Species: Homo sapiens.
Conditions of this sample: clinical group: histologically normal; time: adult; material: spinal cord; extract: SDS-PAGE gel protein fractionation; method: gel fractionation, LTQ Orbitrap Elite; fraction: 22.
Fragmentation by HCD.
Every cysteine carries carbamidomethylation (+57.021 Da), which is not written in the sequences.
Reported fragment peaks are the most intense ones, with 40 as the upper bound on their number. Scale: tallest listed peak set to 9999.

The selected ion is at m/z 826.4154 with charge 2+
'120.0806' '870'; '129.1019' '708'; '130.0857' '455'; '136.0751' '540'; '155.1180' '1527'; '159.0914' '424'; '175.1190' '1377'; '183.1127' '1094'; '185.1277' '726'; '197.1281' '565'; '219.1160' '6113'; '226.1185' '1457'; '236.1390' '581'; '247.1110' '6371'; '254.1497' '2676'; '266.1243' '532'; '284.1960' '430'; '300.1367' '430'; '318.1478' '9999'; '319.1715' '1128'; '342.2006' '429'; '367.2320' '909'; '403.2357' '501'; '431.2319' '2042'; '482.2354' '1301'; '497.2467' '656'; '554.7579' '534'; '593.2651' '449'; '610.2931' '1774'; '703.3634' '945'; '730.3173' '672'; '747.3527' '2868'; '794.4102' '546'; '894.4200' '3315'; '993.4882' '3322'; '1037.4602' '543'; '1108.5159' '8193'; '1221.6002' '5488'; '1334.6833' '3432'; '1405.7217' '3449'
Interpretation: M(+15.99)VALIDVFHQYSGR (99%)
Modified residues: oxidation on M1
Mass error: -1.6 ppm
Share of listed intensity explained: 91%
Backbone bonds with an ion: 11 of 13
Taxon: Homo sapiens
Neutral mass: 1650.816 Da
Residues the ladder does not order: M1-V2, S12-G13
Marked peaks:
'120.0806' '870' (imm. F); '129.1019' '708' (?); '130.0857' '455' (?); '136.0751' '540' (imm. Y); '155.1180' '1527' (?); '159.0914' '424' (?); '175.1190' '1377' (y1); '183.1127' '1094' (b2-CH4SO); '185.1277' '726' (int. AL); '197.1281' '565' (?); '219.1160' '6113' (a2); '226.1185' '1457' (?); '236.1390' '581' (?); '247.1110' '6371' (b2); '254.1497' '2676' (b3-CH4SO); '266.1243' '532' (int. HQ); '284.1960' '430' (int. VAL); '300.1367' '430' (b3-H2O); '318.1478' '9999' (b3); '319.1715' '1128' (y3); '342.2006' '429' (int. LID); '367.2320' '909' (b4-CH4SO); '403.2357' '501' (a4); '431.2319' '2042' (b4); '482.2354' '1301' (y4); '497.2467' '656' (y8++); '554.7579' '534' (y9++); '593.2651' '449' (y5-NH3); '610.2931' '1774' (y5); '703.3634' '945' (y12++); '730.3173' '672' (?); '747.3527' '2868' (y6); '794.4102' '546' (?); '894.4200' '3315' (y7); '993.4882' '3322' (y8); '1037.4602' '543' (?); '1108.5159' '8193' (y9); '1221.6002' '5488' (y10); '1334.6833' '3432' (y11); '1405.7217' '3449' (y12)